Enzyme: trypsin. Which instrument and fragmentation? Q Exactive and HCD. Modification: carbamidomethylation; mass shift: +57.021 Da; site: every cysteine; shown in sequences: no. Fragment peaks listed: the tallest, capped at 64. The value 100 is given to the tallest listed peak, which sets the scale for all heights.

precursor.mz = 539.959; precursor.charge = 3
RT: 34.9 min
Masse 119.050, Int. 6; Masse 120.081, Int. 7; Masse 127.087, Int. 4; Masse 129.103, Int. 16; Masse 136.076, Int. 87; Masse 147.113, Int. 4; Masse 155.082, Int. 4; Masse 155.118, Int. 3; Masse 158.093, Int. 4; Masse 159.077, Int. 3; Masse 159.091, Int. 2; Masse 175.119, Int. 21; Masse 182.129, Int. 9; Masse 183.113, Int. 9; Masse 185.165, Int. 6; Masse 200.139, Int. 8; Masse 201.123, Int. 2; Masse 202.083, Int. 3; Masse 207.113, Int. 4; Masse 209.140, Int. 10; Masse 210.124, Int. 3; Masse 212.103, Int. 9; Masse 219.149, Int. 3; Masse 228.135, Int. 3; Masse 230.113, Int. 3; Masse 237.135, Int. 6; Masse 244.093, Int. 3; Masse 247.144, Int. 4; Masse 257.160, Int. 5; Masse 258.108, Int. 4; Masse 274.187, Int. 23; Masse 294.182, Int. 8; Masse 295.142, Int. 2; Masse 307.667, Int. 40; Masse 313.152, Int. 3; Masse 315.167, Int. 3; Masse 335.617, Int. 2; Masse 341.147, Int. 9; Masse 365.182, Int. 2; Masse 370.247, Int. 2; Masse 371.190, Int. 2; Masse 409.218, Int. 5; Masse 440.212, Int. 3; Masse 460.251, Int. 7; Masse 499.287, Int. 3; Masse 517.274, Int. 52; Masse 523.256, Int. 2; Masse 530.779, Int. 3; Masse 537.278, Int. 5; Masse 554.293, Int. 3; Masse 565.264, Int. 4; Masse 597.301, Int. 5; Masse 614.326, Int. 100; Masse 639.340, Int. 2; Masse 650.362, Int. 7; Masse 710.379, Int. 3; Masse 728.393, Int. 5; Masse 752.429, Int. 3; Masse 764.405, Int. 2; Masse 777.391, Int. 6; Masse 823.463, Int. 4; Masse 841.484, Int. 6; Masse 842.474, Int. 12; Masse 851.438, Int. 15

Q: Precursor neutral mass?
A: 1616.855 Da, i.e. (m/z − 1.00728) × 3.

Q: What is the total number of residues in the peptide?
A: Number of residues: 15.

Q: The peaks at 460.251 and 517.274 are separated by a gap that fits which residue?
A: Peak-to-peak difference 57.023; matches glycine (G), residue mass 57.021.

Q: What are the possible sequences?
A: IKQEIGTAYPGGEVR
Certainty: near certain, 99%
Other candidates: -

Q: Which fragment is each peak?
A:
internal-PG-28	127.087
imm. Y	136.076
internal-PG	155.082
y1-17	158.093
internal-GT	159.077
y1	175.119
internal-PGG	212.103
internal-GTA	230.113
internal-GGE	244.093
y2-17	257.160
internal-QE	258.108
y2	274.187
y6(2+)	307.667
internal-PGGE	341.147
b3	370.247
internal-PGGEV	440.212
y4	460.251
b4	499.287
y5	517.274
y6-17	597.301
y6	614.326
b7-18	752.429
y7	777.391
b8-18	823.463
b8	841.484

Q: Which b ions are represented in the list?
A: b3, b4 and b8.